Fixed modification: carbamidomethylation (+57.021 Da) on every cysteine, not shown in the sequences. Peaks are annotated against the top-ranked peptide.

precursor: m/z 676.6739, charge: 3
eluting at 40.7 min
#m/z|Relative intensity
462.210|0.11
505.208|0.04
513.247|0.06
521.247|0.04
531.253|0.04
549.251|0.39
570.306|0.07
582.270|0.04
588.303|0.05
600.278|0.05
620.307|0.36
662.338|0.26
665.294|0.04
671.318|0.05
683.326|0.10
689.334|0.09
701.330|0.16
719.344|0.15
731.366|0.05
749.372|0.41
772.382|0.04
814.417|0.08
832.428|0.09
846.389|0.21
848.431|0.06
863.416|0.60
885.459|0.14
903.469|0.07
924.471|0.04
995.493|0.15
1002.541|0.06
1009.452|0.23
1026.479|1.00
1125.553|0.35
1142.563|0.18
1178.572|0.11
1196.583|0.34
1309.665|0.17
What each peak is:
* 549.251 = y5
* 588.303 = b6
* 662.338 = y6
* 701.330 = b7-H2O
* 719.344 = b7
* 731.366 = y7-H2O
* 749.372 = y7
* 814.417 = b8-H2O
* 832.428 = b8
* 846.389 = y8-NH3
* 863.416 = y8
* 885.459 = b9-H2O
* 903.469 = b9
* 1002.541 = b10
* 1009.452 = y9-NH3
* 1026.479 = y9
* 1125.553 = y10
* 1178.572 = y11-H2O
* 1196.583 = y11
* 1309.665 = y12
ID: TISTQGMLAVYNSLSEEGK
Probability correct: 0.99
Runners-up: nothing close
Modifications: none | Monoisotopic mass: 2026.9881 Da | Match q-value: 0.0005 | From protein: Ketol-acid reductoisomerase, chloroplastic (At3g58610, Q05758) | Location: 357-375 | Protein's organism: Arabidopsis thaliana | Measured neutral mass: 2027.000 Da | Stretches of unproven order: T1-G6, S15-K19

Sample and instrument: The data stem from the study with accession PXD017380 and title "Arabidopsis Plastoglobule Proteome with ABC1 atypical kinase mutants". Sample source (organism): Arabidopsis thaliana. The sample: strain: Col-0; time: 2.5 weeks growth; medium: soil, 16 hour photoperiod. Enzymatic digestion was performed using trypsin. Acquisition instrument: Q Exactive.